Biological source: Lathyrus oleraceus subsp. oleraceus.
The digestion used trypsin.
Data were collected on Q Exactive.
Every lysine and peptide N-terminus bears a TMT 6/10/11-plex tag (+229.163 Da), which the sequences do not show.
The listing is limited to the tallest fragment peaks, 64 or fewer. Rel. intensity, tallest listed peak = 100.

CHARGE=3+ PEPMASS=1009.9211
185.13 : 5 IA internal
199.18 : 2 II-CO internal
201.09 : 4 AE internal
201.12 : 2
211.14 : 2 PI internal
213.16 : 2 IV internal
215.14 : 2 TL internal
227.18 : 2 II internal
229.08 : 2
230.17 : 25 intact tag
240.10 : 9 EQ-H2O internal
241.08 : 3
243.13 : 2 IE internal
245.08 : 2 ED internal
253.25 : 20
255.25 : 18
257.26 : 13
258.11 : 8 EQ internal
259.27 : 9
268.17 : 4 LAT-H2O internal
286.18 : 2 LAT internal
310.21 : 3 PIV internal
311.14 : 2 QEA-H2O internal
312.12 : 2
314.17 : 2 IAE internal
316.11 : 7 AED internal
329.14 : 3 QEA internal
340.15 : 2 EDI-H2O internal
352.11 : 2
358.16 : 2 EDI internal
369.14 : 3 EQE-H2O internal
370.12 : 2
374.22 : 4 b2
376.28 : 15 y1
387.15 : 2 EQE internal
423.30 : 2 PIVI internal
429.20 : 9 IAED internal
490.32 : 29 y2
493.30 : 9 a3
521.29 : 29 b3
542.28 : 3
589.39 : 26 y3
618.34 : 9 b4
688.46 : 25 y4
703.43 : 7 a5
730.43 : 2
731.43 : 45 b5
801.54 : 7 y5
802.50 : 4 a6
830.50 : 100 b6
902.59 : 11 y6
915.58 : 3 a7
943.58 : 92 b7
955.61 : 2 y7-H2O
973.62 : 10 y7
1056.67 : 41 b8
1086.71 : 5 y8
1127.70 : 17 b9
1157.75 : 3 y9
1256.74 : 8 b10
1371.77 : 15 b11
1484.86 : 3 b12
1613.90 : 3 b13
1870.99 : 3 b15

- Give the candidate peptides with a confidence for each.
  SGFPIVIIAEDIEQEALATLVVNK - secure, 99%

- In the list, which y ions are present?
  y1, y2, y3, y4, y5, y6, y7, y8 and y9.

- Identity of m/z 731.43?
  You are looking at b5 at m/z 731.43, which corresponds to the first 5 residues (SGFPI), charge 1+.